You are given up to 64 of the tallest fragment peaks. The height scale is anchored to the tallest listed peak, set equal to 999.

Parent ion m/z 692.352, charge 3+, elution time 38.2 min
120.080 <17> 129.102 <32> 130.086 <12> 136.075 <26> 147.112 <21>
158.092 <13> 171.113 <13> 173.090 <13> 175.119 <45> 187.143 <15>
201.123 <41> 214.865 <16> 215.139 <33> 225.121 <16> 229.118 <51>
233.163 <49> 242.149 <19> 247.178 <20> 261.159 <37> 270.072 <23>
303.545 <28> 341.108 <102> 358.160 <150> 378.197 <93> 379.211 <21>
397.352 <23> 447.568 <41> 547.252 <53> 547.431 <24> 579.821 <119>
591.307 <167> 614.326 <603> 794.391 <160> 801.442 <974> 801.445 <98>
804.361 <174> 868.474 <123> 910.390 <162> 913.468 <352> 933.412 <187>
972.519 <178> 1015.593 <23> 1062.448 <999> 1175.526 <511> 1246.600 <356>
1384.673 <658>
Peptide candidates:
1) SGRPNYEEELVPLGGVSGSK, 0.90
Bond coverage: 7 of 19 | Protein match: Major facilitator superfamily (MFS) profile domain-containing protein (CHLRE_12g503000v5, A8IJH7) | Organism: Chlamydomonas reinhardtii | Precursor neutral mass: 2074.034 Da | Order not shown by the fragments: S1-E7, P12-L13, G14-V16, S17-S19
Assignments:
120.080 <17> [?] 129.102 <32> [y1-18] 130.086 <12> [y1-17] 136.075 <26> [Y immonium] 147.112 <21> [y1]
158.092 <13> [?] 171.113 <13> [?] 173.090 <13> [?] 175.119 <45> [?] 187.143 <15> [?]
201.123 <41> [?] 214.865 <16> [?] 215.139 <33> [?] 225.121 <16> [?] 229.118 <51> [?]
233.163 <49> [?] 242.149 <19> [?] 247.178 <20> [?] 261.159 <37> [?] 270.072 <23> [?]
303.545 <28> [?] 341.108 <102> [?] 358.160 <150> [?] 378.197 <93> [y4] 379.211 <21> [?]
397.352 <23> [?] 447.568 <41> [?] 547.252 <53> [?] 547.431 <24> [?] 579.821 <119> [?]
591.307 <167> [y7] 614.326 <603> [?] 794.391 <160> [?] 801.442 <974> [?] 801.445 <98> [y9]
804.361 <174> [b7] 868.474 <123> [?] 910.390 <162> [?] 913.468 <352> [?] 933.412 <187> [?]
972.519 <178> [?] 1015.593 <23> [?] 1062.448 <999> [b9] 1175.526 <511> [b10] 1246.600 <356> [?]
1384.673 <658> [?]

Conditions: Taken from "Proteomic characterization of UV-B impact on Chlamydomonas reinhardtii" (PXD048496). Biological source: Chlamydomonas reinhardtii. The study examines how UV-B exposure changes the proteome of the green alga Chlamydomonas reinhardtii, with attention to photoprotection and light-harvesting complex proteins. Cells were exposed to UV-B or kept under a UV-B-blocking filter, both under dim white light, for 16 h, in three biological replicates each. Sample details: material: cells, membrane-enriched pellet; treatment: control (UV-B blocked); time: 16 h; medium: High Salt Medium. Digestion was done with trypsin. The peptides were measured on Q Exactive HF.